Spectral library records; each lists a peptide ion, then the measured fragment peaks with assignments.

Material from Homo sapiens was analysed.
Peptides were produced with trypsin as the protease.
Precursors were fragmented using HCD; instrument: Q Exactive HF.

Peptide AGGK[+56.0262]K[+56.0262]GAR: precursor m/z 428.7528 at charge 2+
70.066 (19);
84.082 (39);
84.087 (2);
86.097 (2);
98.985 (6);
101.072 (15) a2;
115.051 (3) int(GG);
115.087 (8);
129.066 (23) b2;
129.103 (17);
129.113 (2) R immonium;
132.077 (2);
140.107 (100);
147.113 (4);
157.134 (4);
158.093 (2) a3;
175.119 (20) y1;
183.151 (2);
186.088 (4) b3;
202.155 (2);
203.114 (7);
208.953 (3);
213.124 (2);
217.522 (3);
225.124 (4);
242.150 (9) int(GK[+56.0262]);
244.154 (2) y4++;
246.156 (9) y2;
254.187 (16);
259.178 (3);
282.181 (49);
299.172 (17) int(GGK[+56.0262]);
300.189 (2);
303.179 (76) y3;
313.224 (3);
316.198 (6);
321.700 (2);
331.235 (23);
336.214 (25) y5++;
341.219 (3);
345.215 (3);
347.209 (3);
364.725 (27) y6++;
364.772 (2);
370.207 (8) b4;
384.228 (5);
387.238 (3);
393.236 (22) y7++;
400.744 (4);
410.277 (4);
411.238 (4);
419.750 (5) precursor-H2O++;
420.737 (2);
426.269 (4) int(GK[+56.0262]K[+56.0262]);
432.247 (3);
470.274 (4) y4-NH3;
483.295 (5) int(GGK[+56.0262]K[+56.0262]);
487.299 (93) y4;
531.322 (3);
554.330 (4) b5;
630.385 (5);
671.421 (7) y5;
728.443 (18) y6;
785.460 (9) y7
Probability correct: 90%